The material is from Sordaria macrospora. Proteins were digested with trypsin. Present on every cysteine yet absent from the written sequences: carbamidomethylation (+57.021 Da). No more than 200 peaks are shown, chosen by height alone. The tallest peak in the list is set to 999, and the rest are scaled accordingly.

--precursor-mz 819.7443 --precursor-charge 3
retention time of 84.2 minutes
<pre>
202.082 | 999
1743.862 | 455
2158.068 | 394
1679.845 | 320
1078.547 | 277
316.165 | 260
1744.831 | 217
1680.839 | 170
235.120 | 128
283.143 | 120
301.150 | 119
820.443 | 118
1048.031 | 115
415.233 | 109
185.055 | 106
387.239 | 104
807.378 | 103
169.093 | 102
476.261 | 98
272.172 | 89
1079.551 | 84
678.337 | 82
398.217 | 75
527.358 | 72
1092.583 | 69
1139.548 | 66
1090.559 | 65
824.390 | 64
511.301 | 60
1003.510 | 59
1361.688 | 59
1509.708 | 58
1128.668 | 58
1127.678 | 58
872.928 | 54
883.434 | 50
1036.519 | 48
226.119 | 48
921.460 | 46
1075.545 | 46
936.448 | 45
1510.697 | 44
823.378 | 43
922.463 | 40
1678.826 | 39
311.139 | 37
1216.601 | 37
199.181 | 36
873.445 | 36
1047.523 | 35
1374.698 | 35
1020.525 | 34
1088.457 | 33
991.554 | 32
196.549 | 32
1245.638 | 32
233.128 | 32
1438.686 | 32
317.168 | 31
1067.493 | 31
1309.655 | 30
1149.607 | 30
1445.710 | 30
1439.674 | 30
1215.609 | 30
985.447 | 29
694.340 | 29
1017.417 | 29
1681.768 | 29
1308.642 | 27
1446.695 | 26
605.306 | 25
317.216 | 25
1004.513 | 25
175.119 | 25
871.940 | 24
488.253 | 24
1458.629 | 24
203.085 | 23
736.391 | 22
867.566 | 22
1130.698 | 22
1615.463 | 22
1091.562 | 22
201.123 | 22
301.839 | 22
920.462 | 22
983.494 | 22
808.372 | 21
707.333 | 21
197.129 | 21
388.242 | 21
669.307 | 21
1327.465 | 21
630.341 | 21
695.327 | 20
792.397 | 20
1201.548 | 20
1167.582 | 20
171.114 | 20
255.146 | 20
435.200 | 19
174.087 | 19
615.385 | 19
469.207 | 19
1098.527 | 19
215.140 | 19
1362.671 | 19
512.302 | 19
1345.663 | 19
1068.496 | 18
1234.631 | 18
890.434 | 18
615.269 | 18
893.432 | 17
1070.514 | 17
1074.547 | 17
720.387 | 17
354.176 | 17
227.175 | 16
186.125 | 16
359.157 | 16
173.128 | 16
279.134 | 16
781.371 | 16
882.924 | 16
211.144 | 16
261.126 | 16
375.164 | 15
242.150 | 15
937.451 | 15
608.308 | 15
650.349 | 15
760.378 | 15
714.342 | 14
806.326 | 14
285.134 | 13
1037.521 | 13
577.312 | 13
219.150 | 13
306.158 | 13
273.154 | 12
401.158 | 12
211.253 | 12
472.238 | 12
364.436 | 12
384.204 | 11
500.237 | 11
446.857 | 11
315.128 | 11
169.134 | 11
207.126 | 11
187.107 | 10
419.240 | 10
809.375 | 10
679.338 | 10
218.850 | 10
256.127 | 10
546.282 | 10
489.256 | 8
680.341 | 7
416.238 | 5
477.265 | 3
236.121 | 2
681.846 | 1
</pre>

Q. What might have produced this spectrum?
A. SNVPAFVPHAEGLAM(ox)LEAMGFPR
Chance of being right: 98%
Other contenders: -

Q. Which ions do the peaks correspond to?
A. 175.119 (y1) | 272.172 (y2) | 419.240 (y3) | 476.261 (y4) | 678.337 (y6) | 807.378 (y7) | 920.462 (y8) | 1067.493 (y9) | 1308.642 (y12) | 921.460 (y17 2+) | 202.082 (b2) | 301.150 (b3) | 1020.525 (b10) | 890.434 (b17 2+) | 255.146 (y2-NH3) | 1678.826 (y16-CH4SO) | 1070.514 (y20-NH3 2+) | 185.055 (b2-NH3) | 283.143 (b3-H2O) | 760.378 (b15-H2O 2+) | 174.087 (a2) | 273.154 (a3) | 242.150 (internal-GLA) | 306.158 (internal-PHA) | 316.165 (internal-PAF) | 415.233 (internal-VPAF) | 435.200 (internal-PHAE) | 605.306 (internal-PHAEGL) | 203.085 (b2 isotope) | 317.168 (internal-PAF isotope) | 416.238 (internal-VPAF isotope) | 477.265 (y4 isotope) | 679.338 (y6 isotope) | 680.341 (y6 2nd isotope) | 1068.496 (y9 isotope) | 1309.655 (y12 isotope)
Likely also present: FHLLPQQDGIYSIFATTEHPSLIYGSEGR [z=4] - 285.134 (b2) | 398.217 (b3) | 511.301 (b4) | 1036.519 (b9) | 1078.547 (y10) | 1149.607 (b10) | 1215.609 (y11)